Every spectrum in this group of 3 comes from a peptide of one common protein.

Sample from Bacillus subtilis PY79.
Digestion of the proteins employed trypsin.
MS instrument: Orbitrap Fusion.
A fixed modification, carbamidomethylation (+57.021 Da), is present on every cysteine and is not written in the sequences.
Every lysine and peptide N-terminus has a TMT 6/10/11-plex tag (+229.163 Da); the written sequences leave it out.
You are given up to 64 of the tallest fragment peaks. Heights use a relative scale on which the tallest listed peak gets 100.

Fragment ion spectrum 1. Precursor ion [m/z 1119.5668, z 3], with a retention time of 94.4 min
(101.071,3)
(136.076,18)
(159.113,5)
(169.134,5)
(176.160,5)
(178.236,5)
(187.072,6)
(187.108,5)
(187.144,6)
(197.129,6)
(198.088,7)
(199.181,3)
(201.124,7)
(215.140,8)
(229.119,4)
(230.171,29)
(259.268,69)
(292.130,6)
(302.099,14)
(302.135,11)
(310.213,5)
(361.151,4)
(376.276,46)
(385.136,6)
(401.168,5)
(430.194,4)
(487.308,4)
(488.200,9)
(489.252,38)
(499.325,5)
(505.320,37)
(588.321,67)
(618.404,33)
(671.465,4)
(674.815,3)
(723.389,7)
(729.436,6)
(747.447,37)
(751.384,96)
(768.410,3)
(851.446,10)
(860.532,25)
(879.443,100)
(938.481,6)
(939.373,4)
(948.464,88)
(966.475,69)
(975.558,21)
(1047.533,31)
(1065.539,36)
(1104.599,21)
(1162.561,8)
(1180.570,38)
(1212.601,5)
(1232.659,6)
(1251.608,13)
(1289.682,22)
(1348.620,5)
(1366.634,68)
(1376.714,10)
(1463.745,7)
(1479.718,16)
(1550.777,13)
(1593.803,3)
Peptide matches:
  SGDVYQSVDADLITLSSSGQEDIEIEK (confidence 99%)
Assigned peaks: y1+ (376.276), y2+ (505.320), y3+ (618.404), y4+ (747.447), y5+ (860.532), y6+ (975.558), y7+ (1104.599), y8+ (1232.659), y9+ (1289.682), y10+ (1376.714), y11+ (1463.745), y12+ (1550.777), b3+ (489.252), b4+ (588.321), b5+ (751.384), b6+ (879.443), b7+ (966.475), b8+ (1065.539), b9+ (1180.570), b10+ (1251.608), b11+ (1366.634), b12+ (1479.718), y2-H2O+ (487.308), y4-H2O+ (729.436), b7-H2O+ (948.464), b8-H2O+ (1047.533), b9-H2O+ (1162.561), b11-H2O+ (1348.620), a5+ (723.389), a6+ (851.446), a7+ (938.481), int SV-CO (159.113), int DA (187.072), int SV (187.108), int IT-CO (187.144), int IT-H2O (197.129), int LS (201.124), int IT (215.140), int DL (229.119), int YQ (292.130), int DAD (302.099), int SVD (302.135), int VDAD (401.168), int QSVD (430.194), immonium Q (101.071), immonium Y (136.076), tag ion (230.171)

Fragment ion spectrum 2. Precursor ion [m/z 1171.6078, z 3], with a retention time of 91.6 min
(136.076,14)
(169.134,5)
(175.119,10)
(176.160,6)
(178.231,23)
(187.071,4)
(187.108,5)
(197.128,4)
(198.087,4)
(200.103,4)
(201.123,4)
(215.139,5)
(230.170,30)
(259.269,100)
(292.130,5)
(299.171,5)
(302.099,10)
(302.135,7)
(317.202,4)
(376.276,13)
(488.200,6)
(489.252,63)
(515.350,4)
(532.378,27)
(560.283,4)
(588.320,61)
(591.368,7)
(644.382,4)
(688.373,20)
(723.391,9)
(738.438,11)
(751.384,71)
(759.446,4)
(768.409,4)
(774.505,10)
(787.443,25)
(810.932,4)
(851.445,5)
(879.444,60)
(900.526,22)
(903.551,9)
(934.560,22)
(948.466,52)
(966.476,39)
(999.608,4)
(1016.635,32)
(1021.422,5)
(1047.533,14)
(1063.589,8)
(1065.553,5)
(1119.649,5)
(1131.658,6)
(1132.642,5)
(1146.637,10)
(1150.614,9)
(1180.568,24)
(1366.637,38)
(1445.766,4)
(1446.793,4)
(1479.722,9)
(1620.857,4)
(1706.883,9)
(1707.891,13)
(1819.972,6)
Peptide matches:
  SGDVYQSVDADLITLSSSGQEDIEIEKR (confidence 99%)
Assigned peaks: y1+ (175.119), y2+ (532.378), y4+ (774.505), y5+ (903.551), y6+ (1016.635), y7+ (1131.658), y10++ (723.391), y13+ (1706.883), y14+ (1819.972), b1+ (317.202), b3+ (489.252), b4+ (588.320), b5+ (751.384), b6+ (879.444), b7+ (966.476), b8+ (1065.553), b9+ (1180.568), b11+ (1366.637), b12+ (1479.722), y2-NH3+ (515.350), y6-NH3+ (999.608), b7-H2O+ (948.466), b8-H2O+ (1047.533), a6+ (851.445), int DA (187.071), int SV (187.108), int IT-H2O (197.128), int LS (201.123), int IT (215.139), int YQ (292.130), int DAD (302.099), int SVD (302.135), immonium Y (136.076), tag ion (230.170), y13+ isotope (1707.891)

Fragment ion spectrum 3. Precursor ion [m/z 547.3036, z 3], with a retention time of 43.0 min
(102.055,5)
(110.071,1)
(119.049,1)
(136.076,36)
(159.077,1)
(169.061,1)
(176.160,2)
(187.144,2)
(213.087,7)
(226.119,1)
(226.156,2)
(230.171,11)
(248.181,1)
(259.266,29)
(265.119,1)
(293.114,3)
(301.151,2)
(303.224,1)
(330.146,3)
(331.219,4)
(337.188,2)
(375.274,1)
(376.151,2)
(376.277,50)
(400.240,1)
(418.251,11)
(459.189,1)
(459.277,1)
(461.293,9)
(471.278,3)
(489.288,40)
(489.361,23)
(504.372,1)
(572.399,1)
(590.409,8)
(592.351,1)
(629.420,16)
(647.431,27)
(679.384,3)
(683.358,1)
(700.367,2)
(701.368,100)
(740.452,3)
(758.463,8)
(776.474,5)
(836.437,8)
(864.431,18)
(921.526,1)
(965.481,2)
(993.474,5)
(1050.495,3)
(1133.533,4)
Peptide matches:
  TSAPDYEGTIK (confidence 99%)
Assigned peaks: y1+ (376.277), y2+ (489.361), y3+ (590.409), y4+ (647.431), y5+ (776.474), b1+ (331.219), b2+ (418.251), b3+ (489.288), b5+ (701.368), b6+ (864.431), b7+ (993.474), b8+ (1050.495), y3-H2O+ (572.399), y4-H2O+ (629.420), y5-H2O+ (758.463), y6-H2O+ (921.526), b2-H2O+ (400.240), b3-H2O+ (471.278), b5-H2O+ (683.358), b9-H2O+ (1133.533), a1+ (303.224), a3+ (461.293), a6+ (836.437), a7+ (965.481), int SA (159.077), int PD (213.087), int YE-CO (265.119), int YE (293.114), int PDY (376.151), immonium E (102.055), immonium Y (136.076), tag ion (230.171)

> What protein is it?
Uncharacterized protein YhfM (yhfM, O07611).

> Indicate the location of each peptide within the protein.
SGDVYQSVDADLITLSSSGQEDIEIEK (25-51), SGDVYQSVDADLITLSSSGQEDIEIEKR (25-52), TSAPDYEGTIK (73-83).

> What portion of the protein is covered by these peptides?
30% of the sequence (39 out of 131 residues).